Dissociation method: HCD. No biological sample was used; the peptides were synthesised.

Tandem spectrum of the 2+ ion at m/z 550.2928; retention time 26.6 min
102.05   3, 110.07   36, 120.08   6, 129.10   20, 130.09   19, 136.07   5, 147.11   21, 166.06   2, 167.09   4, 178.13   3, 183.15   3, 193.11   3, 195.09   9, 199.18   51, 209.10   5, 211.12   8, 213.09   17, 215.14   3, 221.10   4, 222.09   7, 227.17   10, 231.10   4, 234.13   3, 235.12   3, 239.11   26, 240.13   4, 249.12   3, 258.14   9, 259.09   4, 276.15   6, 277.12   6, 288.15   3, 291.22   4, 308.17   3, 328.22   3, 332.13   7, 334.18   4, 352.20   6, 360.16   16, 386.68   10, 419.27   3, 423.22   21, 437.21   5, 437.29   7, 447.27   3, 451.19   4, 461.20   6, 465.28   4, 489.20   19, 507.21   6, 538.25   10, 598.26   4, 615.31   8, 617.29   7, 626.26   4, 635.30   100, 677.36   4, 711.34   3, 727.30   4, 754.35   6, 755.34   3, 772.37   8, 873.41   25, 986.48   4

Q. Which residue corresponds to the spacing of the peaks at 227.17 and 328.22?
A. The distance between the peaks is 101.05, which fits the residue mass of threonine (T), 101.05.

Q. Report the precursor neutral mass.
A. 1098.571 Da, found by subtracting 1.00728 from the m/z and multiplying the difference by 2.

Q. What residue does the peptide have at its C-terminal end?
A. Lysine (K).

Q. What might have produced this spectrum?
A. IITHPDFEK
Match confidence: 99%
Competing matches: none in contention

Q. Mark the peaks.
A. 147.11 y1, 276.15 y2, 423.22 y3, 538.25 y4, 635.30 y5, 772.37 y6, 386.68 y6²⁺, 873.41 y7, 437.21 y7²⁺, 986.48 y8, 227.17 b2, 328.22 b3, 465.28 b4, 677.36 b6, 129.10 y1-H2O, 130.09 y1-NH3, 258.14 y2-H2O, 617.29 y5-H2O, 754.35 y6-H2O, 755.34 y6-NH3, 447.27 b4-H2O, 199.18 a2, 437.29 a4, 211.12 internal-TH-CO, 213.09 internal-PD, 215.14 internal-IT, 221.10 internal-TH-H2O, 235.12 internal-HP, 239.11 internal-TH, 249.12 internal-FE-CO, 277.12 internal-FE, 334.18 internal-ITH-H2O, 352.20 internal-ITH, 360.16 internal-PDF, 451.19 internal-THPD, 489.20 internal-PDFE, 102.05 immonium E, 110.07 immonium H, 120.08 immonium F

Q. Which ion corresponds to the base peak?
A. The ion observed at m/z 635.30 is y5. It represents the last 5 residues (PDFEK), charge 1+.